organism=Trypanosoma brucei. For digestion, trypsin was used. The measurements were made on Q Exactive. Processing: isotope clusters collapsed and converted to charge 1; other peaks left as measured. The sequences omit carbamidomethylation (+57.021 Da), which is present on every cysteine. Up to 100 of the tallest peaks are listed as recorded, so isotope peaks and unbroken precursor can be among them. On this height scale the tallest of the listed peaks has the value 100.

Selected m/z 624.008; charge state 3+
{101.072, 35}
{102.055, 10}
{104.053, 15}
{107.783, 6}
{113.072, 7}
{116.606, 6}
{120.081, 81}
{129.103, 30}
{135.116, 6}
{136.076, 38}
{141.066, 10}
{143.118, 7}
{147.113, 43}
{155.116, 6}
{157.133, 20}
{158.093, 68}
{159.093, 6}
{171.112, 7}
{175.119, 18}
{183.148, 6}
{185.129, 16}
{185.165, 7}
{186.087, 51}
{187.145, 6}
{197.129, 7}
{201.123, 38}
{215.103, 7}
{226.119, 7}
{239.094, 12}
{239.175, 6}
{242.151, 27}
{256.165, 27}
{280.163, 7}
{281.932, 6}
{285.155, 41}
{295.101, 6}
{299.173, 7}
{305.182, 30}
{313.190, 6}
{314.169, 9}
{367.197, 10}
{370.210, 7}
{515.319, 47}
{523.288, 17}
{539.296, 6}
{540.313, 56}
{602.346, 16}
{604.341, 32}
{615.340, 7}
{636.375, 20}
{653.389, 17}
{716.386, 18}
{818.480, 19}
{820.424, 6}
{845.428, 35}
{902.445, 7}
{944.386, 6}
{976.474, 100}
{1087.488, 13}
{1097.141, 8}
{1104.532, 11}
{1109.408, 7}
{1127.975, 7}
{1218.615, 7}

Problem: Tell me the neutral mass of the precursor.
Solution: Neutral mass = 3 × (m/z − 1.00728) = 1869.002 Da.

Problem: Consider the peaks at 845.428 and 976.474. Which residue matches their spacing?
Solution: The spacing comes out at 131.046. That corresponds to methionine (M), residue mass 131.040.

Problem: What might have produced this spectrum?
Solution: NAVALAILQMENSPISAK
Conf.: 0.99
Alternative assignments: none

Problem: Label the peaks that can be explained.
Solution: 101.072: immonium Q, 102.055: immonium E, 104.053: immonium M, 129.103: y1-H2O, 143.118: internal-AV-CO, 147.113: y1, 157.133: internal-AL-CO, 158.093: a2, 171.112: internal-AV, 185.129: internal-AL, 186.087: b2, 201.123: y2-NH3, 242.151: internal-LQ, 256.165: internal-ALA, 285.155: b3, 305.182: y3, 515.319: y5, 523.288: b6-NH3, 540.313: b6, 602.346: y6, 636.375: b7-NH3, 653.389: b7, 716.386: y7, 845.428: y8, 976.474: y9, 1104.532: y10